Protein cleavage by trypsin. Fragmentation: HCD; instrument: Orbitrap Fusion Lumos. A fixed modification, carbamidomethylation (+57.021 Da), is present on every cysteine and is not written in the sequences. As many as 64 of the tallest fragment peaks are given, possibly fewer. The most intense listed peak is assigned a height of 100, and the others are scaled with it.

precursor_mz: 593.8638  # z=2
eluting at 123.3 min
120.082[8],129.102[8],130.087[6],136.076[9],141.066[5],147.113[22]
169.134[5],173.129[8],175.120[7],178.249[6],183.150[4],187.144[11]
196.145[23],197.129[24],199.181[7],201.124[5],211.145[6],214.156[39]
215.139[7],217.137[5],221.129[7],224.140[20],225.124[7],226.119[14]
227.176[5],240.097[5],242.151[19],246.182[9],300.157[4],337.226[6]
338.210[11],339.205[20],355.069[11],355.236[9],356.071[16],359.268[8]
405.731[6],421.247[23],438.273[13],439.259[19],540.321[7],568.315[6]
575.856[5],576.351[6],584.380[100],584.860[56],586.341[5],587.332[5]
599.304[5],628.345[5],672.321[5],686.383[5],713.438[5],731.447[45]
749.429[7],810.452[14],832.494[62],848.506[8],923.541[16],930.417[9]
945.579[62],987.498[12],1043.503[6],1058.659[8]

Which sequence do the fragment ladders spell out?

For the precursor at m/z 593.8638 in charge state 2+, the neutral mass is 1185.713 Da.

Stepping through the y ions from the C-terminus, beginning from water plus a proton (19.018):
y1 147.113: +128.095 = K
y2 246.182: +99.069 = V
y3 359.268: +113.086 = L/I
y5 584.380: +225.112 = a gap that fits P + Q (order open)
y6 731.447: +147.067 = F
y7 832.494: +101.047 = T
y8 945.579: +113.085 = L/I
y9 1058.659: +113.080 = L/I
Last y ion to whole peptide (MH+): 128.06 = Q

Reading from the N-terminal end, the b series starts at a proton (1.007):
b2 242.151: +241.144 = a gap that fits L/I + Q (order open)
b3 355.236: +113.085 = L/I

These singly charged ions give only part of the sequence: QLLTF{225.112}LVK. Read L as L or I.

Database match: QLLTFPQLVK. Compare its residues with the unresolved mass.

- PQ: calculated 225.111, observed 225.112
The peptide's calculated mass is 1185.712 Da.

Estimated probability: 99%
Peak identities: 147.113 = y1 | 246.182 = y2 | 359.268 = y3 | 584.380 = y5 | 731.447 = y6 | 832.494 = y7 | 945.579 = y8 | 1058.659 = y9 | 242.151 = b2 | 355.236 = b3 | 129.102 = y1-H2O | 130.087 = y1-NH3 | 224.140 = b2-H2O | 225.124 = b2-NH3 | 337.226 = b3-H2O | 338.210 = b3-NH3 | 438.273 = b4-H2O | 439.259 = b4-NH3 | 810.452 = b7-H2O | 923.541 = b8-H2O | 214.156 = a2 | 584.860 = precursor-H2O 2+ | 187.144 = internal-LT-CO | 197.129 = internal-LT-H2O | 199.181 = internal-LL-CO | 215.139 = internal-LT | 226.119 = internal-PQ | 227.176 = internal-LL | 339.205 = internal-PQL | 120.082 = Imm-F